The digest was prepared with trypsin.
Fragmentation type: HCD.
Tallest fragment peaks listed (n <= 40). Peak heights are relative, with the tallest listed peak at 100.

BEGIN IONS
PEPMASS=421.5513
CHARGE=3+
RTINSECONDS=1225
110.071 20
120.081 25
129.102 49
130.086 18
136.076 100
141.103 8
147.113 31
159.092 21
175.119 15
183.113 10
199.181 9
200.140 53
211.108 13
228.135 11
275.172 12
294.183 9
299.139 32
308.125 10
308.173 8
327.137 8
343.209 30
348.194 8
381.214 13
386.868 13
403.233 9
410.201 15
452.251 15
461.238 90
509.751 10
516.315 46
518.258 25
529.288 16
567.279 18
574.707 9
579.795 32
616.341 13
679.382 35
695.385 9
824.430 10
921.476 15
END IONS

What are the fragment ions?
y1 at 147.11, y2 at 294.18, y3 at 381.21, y4 at 452.25, y5 at 567.28, y6 at 695.39, y6^2+ at 348.19, y7 at 824.43, y8 at 921.48, y8^2+ at 461.24, y9^2+ at 518.26, b2 at 228.14, y1-H2O at 129.10, y1-NH3 at 130.09, y9-NH3^2+ at 509.75, b2-NH3 at 211.11, a2 at 200.14, imm F at 120.08

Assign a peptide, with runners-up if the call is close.
NINPEKDASFK
Posterior probability: 99%